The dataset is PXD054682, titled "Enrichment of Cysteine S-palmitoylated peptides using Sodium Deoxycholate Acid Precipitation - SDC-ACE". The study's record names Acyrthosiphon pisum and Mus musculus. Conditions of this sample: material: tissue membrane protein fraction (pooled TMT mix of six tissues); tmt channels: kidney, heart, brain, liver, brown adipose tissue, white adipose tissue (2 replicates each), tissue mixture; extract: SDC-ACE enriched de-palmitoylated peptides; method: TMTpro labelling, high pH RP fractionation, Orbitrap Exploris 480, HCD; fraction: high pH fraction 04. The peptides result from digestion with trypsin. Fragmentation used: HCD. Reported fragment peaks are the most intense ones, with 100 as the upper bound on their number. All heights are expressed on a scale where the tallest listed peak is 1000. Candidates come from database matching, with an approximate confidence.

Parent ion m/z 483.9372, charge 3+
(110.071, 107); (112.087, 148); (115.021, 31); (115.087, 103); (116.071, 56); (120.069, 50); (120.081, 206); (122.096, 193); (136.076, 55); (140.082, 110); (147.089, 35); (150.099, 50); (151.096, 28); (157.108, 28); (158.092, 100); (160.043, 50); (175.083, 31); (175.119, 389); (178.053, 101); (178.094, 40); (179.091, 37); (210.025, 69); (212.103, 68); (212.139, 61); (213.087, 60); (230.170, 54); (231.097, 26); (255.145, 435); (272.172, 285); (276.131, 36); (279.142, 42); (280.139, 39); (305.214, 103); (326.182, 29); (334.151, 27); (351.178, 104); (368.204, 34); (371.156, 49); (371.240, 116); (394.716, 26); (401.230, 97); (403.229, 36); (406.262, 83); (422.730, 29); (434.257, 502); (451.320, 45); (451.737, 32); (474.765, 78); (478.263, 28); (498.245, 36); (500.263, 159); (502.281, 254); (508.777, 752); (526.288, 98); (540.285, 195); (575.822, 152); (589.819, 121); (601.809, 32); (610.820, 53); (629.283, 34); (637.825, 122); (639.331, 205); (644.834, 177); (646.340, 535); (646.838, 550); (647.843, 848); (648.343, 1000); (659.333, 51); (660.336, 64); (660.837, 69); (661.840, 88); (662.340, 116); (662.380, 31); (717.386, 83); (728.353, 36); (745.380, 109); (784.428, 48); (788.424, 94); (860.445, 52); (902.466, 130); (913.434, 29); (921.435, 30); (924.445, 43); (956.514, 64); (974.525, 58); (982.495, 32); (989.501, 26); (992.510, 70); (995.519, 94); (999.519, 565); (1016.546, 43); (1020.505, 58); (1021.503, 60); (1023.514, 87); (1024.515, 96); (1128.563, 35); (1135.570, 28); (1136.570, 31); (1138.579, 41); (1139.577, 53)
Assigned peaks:
175.12 → y1
272.17 → y2
371.24 → y3
502.28 → y4
403.23 → y6^2
1016.55 → y8
508.78 → y8^2
434.26 → b1
401.23 → b4^2
474.77 → b5^2
540.29 → b6^2
589.82 → b7^2
157.11 → y1-H2O
158.09 → y1-NH3
255.15 → y2-NH3
788.42 → y6-NH3
394.72 → y6-NH3^2
902.47 → y7-NH3
451.74 → y7-NH3^2
999.52 → y8-NH3
500.26 → y8-NH3^2
784.43 → b4-NH3
406.26 → a1
478.26 → precursor-NH3^3
368.20 → PNR internal
745.38 → PNRFMV internal
112.09 → imm. R-NH3
120.08 → imm. F
305.21 → whole tag
Interpretation: (tmtpro)-EPNRFMVPR
Confidence: 0.99
Mods: a TMTpro tag on the N-terminus | Monoisotopic mass: 1448.7883 Da | Error: +1.0 ppm | Matched intensity: 42% | Cleavages seen: 7 of 8 | From protein: Glycogen phosphorylase, muscle form (Pygm, Q9WUB3) | Location: 594-602 | Neutral mass: 1448.790 Da | Order taken from the database: P2-N3